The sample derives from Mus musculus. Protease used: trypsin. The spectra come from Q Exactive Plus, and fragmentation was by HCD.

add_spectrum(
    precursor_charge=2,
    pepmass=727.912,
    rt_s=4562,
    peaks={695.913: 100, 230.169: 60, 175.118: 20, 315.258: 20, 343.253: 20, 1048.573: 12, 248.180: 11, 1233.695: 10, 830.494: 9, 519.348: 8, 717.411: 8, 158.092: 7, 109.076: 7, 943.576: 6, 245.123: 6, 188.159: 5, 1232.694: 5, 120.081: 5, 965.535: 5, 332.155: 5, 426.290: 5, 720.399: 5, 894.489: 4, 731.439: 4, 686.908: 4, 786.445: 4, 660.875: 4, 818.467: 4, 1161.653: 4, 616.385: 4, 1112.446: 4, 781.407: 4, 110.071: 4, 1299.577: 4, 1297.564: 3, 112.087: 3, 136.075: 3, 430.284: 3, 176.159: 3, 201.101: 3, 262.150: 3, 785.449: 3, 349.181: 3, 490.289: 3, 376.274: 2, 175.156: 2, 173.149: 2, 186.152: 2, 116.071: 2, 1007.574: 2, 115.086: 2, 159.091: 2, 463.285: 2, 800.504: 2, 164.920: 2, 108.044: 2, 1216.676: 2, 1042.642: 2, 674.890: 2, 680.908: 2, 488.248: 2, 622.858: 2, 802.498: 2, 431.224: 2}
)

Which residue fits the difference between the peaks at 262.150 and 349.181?
Subtraction gives 87.031, which matches the residue mass of serine (S) (87.032).

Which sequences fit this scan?
1. (tmt)-LM(ox)FSGLLVSSR [99%]

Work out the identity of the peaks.
175.118: y1+ | 262.150: y2+ | 349.181: y3+ | 731.439: y7+ | 818.467: y8+ | 965.535: y9+ | 343.253: b1+ | 490.289: b2+ | 781.407: b5+ | 894.489: b6+ | 1007.574: b7+ | 158.092: y1-NH3+ | 245.123: y2-NH3+ | 332.155: y3-NH3+ | 431.224: y4-NH3+ | 1048.573: y10-CH4SO+ | 426.290: b2-CH4SO+ | 717.411: b5-CH4SO+ | 830.494: b6-CH4SO+ | 943.576: b7-CH4SO+ | 1042.642: b8-CH4SO+ | 315.258: a1+ | 695.913: precursor-CH4SO++ | 112.087: R-NH3 immonium | 120.081: F immonium | 230.169: tag ion

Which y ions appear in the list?
y1, y2, y3, y7, y8 and y9.

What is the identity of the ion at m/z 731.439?
Identity of m/z 731.439: y7+ - the last 7 residues (GLLVSSR), charge 1+.

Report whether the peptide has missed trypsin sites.
None.